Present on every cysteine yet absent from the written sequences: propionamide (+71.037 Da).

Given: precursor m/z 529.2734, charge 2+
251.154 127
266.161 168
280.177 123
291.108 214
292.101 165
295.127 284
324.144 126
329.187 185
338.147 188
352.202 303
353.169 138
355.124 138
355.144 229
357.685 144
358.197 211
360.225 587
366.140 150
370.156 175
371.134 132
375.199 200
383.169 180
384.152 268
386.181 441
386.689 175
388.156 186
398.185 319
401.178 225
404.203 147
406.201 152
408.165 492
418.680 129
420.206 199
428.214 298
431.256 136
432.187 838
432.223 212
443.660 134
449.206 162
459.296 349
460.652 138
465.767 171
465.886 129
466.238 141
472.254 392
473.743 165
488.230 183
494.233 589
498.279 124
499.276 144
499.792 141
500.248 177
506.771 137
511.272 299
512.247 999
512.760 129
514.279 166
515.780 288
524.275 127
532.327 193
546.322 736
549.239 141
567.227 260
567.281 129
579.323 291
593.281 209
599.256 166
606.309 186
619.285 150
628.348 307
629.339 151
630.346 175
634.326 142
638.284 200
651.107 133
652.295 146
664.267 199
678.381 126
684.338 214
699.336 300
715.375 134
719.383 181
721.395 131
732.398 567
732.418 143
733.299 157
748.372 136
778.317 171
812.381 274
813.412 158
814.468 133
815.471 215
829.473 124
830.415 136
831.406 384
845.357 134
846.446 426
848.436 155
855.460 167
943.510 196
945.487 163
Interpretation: NPNWSVNVK
P(correct): 99%
Other possibilities: -
Modified residues: none
Share of listed intensity explained: 18%
Cleavages seen: 7 of 8
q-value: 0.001
Peak annotations: 358.197: y6-NH3++; 360.225: y3; 459.296: y4; 472.254: y8++; 546.322: y5; 599.256: b5; 715.375: y6-NH3; 732.398: y6; 812.381: b7; 846.446: y7; 943.510: y8

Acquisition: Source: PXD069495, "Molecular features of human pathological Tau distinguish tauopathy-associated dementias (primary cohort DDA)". Sample organism: Homo sapiens. Sample conditions: material: cerebral cortex; clinical group: Alzheimer disease; extract: sarkosyl-insoluble fraction. Proteins were subjected to digestion with trypsin. Acquisition was done on timsTOF Pro.